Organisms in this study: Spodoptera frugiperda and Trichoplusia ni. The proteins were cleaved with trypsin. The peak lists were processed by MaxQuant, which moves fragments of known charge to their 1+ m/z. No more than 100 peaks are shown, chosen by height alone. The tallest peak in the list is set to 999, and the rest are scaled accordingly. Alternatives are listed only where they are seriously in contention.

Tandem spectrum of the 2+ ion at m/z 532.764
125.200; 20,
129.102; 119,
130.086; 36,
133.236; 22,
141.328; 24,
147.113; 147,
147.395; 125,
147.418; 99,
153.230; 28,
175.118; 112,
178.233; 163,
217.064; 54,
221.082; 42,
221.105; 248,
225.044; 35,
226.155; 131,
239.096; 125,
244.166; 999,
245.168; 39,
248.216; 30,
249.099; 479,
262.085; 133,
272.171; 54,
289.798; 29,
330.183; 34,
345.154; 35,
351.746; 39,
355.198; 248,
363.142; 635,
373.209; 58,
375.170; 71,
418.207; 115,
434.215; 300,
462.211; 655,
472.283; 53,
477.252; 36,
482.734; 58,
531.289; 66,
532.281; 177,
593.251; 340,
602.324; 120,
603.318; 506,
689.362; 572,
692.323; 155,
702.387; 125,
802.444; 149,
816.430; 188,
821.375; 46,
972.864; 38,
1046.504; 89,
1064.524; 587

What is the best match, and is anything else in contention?
[-17.0265]-QHNVMVEPK
P(correct): 99%
Runners-up: -

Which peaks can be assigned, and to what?
129.102 -> y(1)-18, 130.086 -> y(1)-17, 147.113 -> y(1), 221.105 -> a(2), 226.155 -> y(2)-18, 244.166 -> y(2), 245.168 -> y(2) M+1, 249.099 -> b(2), 330.183 -> internal-VMV, 355.198 -> y(3)-18, 363.142 -> b(3), 373.209 -> y(3), 434.215 -> a(4), 462.211 -> b(4), 477.252 -> y(8)^2, 593.251 -> b(5), 603.318 -> y(5), 692.323 -> b(6), 702.387 -> y(6), 816.430 -> y(7), 1064.524 -> precursor